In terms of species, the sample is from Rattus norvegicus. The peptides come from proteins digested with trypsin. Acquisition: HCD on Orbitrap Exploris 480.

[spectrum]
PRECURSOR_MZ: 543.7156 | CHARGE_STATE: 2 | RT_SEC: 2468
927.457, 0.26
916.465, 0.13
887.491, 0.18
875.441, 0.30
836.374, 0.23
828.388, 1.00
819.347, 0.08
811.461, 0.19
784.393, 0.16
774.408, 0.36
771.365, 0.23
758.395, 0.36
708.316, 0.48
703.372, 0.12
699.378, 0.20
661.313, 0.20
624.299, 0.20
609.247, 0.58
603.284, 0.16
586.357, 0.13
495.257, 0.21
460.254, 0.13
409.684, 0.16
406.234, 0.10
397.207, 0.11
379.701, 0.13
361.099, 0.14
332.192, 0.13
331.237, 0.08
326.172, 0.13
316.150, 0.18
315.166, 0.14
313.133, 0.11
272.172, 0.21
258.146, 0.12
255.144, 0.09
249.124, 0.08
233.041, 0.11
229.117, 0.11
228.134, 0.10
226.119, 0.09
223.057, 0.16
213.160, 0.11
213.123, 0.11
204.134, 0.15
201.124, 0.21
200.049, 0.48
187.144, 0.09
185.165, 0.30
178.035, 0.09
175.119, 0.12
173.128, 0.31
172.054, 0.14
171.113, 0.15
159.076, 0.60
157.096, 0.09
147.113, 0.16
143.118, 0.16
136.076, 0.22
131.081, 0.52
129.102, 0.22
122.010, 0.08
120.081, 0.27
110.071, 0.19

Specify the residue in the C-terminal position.
R, that is, arginine.

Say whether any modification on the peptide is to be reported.
The answer is yes: methylthio (MMTS) blocking on C1 and methylthio (MMTS) blocking on C5.

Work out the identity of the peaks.
122.010 is a1; 175.119 is y1; 223.057 is a2; 233.041 is b2-H2O; 255.144 is y2-NH3; 272.172 is y2; 361.099 is b3-H2O; 409.684 is y7-H2O++; 460.254 is y4; 609.247 is y5; 708.316 is y6; 819.347 is y7-NH3; 836.374 is y7

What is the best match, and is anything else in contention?
C[Methylthio]TQVC[Methylthio]STPR
Assignment confidence: almost certain
Probable second peptide in the scan: SAVGFEYQGK, charge 2, m/z 543.27; its peaks: 147.113 is y1; 159.076 is b2; 204.134 is y2; 258.146 is b3; 315.166 is b4; 332.192 is y3; 495.257 is y4; 624.299 is y5; 771.365 is y6; 828.388 is y7; 927.457 is y8